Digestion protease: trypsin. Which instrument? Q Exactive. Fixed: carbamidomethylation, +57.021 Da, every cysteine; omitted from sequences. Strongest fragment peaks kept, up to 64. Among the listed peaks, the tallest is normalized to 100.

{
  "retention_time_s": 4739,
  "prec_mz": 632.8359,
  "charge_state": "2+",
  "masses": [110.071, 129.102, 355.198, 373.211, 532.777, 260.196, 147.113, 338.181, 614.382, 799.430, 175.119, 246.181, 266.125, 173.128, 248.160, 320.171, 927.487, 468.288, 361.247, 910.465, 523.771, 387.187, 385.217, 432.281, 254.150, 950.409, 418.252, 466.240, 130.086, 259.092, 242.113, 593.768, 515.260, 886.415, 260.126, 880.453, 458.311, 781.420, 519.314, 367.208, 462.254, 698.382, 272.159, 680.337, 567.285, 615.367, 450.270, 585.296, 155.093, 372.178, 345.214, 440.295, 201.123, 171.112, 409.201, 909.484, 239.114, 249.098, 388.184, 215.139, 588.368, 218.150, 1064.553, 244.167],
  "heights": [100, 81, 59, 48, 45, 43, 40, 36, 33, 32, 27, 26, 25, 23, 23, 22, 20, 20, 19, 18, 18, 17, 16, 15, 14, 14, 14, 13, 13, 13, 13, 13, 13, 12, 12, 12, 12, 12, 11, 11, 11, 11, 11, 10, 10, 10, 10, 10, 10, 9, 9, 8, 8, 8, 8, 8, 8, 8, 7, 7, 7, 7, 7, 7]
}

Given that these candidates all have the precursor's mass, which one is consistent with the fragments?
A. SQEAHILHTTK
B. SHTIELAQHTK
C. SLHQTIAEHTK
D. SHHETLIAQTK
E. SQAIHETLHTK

Option C.

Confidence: 99%
Fragment assignments: imm(H) (110.07) | y1-H2O (129.10) | y9++ (532.78) | y1 (147.11) | b3 (338.18) | y7 (799.43) | int HQ (266.13) | a2 (173.13) | y2 (248.16) | b3-H2O (320.17) | y8 (927.49) | y8-NH3 (910.47) | y9-H2O++ (523.77) | y3 (385.22) | b4 (466.24) | y1-NH3 (130.09) | b8 (880.45) | y7-H2O (781.42) | y3-H2O (367.21) | y6 (698.38) | b5 (567.29) | y5 (585.30) | b2 (201.12) | y8-H2O (909.48) | int HT (239.11) | int TI (215.14) | y9 (1064.55)